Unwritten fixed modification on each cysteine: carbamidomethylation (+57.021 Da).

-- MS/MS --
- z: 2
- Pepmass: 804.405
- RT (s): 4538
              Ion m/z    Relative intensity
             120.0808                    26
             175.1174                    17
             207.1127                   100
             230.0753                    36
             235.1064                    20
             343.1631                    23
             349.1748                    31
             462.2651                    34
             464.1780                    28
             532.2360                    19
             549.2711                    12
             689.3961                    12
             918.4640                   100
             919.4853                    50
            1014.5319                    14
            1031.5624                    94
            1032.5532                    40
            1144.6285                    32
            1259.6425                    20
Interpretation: SFNDLIDNNILSSR, probability 50%; SFNDLIDNNIISSR, probability 50%
Precursor neutral mass: 1606.795 Da
Fragment annotation (first sequence): 120.0808: F immonium; 175.1174: y1; 207.1127: a2; 230.0753: int(ND); 235.1064: b2; 343.1631: int(NDL); 462.2651: y4; 464.1780: b4; 689.3961: y6; 918.4640: y8; 1014.5319: y9-NH3; 1031.5624: y9; 1144.6285: y10; 1259.6425: b11

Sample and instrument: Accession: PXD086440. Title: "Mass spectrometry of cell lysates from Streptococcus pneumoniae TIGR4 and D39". The study's record names Streptococcus pneumoniae TIGR4 and Streptococcus pneumoniae D39. The sample: strain: TIGR4; genotype: wild type; material: cell lysate; extract: size-exclusion fractions 4-5, >10 kDa, SDS-PAGE band. The digesting enzyme was trypsin. Which instrument? Q Exactive HF.